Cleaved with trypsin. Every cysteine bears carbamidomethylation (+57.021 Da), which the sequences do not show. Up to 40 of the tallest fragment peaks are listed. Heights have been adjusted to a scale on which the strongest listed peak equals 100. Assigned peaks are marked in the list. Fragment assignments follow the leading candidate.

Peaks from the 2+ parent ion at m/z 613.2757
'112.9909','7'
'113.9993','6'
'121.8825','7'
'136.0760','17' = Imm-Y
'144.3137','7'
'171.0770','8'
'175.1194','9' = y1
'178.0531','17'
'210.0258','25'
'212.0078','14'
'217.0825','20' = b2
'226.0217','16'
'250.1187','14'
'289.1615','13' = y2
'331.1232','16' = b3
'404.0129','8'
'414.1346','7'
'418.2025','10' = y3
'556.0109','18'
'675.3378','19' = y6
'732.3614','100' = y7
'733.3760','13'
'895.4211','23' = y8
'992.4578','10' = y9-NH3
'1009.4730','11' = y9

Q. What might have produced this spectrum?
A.
1) TDNYGGSLENR	0.99